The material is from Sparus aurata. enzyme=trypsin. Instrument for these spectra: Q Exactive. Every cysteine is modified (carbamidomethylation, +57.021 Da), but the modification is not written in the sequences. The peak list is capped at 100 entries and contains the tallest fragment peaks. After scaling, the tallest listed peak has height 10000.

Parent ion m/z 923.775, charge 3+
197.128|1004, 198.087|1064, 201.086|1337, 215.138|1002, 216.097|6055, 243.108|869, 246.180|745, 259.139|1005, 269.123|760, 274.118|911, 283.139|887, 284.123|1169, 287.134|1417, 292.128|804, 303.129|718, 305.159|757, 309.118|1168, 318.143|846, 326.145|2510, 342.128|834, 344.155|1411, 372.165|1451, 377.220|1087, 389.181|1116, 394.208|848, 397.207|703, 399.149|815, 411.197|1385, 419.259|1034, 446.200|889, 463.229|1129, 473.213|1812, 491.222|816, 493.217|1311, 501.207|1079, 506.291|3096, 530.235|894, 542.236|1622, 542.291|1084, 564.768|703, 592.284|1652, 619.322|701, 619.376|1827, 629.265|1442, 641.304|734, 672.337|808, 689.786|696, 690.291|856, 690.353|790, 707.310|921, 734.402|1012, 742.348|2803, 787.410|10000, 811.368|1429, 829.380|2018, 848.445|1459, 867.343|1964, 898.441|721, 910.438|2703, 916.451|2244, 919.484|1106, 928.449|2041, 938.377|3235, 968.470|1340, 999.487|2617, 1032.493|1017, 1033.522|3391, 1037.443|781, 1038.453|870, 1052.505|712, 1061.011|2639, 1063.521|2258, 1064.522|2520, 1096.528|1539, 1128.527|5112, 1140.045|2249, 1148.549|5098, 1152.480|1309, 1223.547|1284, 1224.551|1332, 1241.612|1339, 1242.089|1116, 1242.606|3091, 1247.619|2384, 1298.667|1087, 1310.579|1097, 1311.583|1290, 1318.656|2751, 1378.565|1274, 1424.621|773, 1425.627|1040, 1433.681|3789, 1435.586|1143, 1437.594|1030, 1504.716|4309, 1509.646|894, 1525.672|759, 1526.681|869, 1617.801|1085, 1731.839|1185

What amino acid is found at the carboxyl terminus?
Lysine, symbol K.

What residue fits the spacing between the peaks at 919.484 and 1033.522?
Difference 114.038, in line with asparagine (N) (residue mass 114.043).

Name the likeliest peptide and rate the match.
SAGAGFSAGGAGFNLADAVDNANDISGSKK, 99%

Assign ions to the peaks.
198.087  b3-H2O
216.097  b3
243.108  int(GGAG)
259.139  a4
269.123  b4-H2O
274.118  int(GFS-H2O)
287.134  b4
292.128  int(GFS)
326.145  b5-H2O
344.155  b5
419.259  y4
463.229  a6
473.213  b6-H2O
491.222  b6
506.291  y5
619.376  y6
734.402  y7
848.445  y8
919.484  y9
968.470  y19²⁺
1032.493  y21²⁺
1033.522  y10
1038.453  b13
1052.505  y22-NH3²⁺
1061.011  y22²⁺
1096.528  y23²⁺
1140.045  y24²⁺
1148.549  y11
1242.089  y26²⁺
1247.619  y12
1318.656  y13
1433.681  y14
1504.716  y15
1617.801  y16
1731.839  y17

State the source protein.
Keratin, type I cytoskeletal 13-like (LOC115575999, A0A671WD04), residues 46 to 75.

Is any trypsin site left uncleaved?
1 skipped, after K29.

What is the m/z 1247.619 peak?
The ion y12 gives the peak at m/z 1247.619; it corresponds to the last 12 residues (VDNANDISGSKK), charge 1+.